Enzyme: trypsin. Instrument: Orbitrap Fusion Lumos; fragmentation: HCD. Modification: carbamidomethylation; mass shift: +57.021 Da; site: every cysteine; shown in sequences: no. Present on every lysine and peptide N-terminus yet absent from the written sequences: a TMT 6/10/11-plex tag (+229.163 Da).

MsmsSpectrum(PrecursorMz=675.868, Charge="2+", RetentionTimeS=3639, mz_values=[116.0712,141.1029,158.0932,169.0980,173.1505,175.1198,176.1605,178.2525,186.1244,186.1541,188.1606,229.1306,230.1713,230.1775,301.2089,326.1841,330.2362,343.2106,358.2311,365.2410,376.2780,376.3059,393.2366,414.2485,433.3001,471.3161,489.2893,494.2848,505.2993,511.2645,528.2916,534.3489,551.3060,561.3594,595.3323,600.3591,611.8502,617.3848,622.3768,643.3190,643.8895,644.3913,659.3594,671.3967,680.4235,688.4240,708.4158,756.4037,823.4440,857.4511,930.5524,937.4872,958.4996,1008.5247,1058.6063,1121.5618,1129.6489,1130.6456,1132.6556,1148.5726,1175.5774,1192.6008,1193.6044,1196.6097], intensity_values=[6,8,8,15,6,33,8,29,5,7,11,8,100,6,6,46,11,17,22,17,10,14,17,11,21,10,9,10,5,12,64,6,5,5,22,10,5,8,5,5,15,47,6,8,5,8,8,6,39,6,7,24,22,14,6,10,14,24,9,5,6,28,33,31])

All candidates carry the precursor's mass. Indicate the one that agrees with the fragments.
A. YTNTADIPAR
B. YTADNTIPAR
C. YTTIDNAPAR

Answer: C
Looking at matched b and y ions, we get 7 for A, 8 for B and 15 for C.

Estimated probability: 99%
Explained peaks: tag ion (230.1713) | y5 (528.2916) | y3-NH3 (326.1841) | b5 (823.4440) | y1 (175.1198) | b6 (937.4872) | b3 (595.3323) | y9 (958.4996) | b1 (393.2366) | y3 (343.2106) | a1 (365.2410) | b7 (1008.5247) | y5-NH3 (511.2645) | y4 (414.2485) | b2 (494.2848) | y2-NH3 (229.1306) | b4 (708.4158) | y1-NH3 (158.0932) | y8 (857.4511) | y7 (756.4037) | a4 (680.4235) | y6 (643.3190)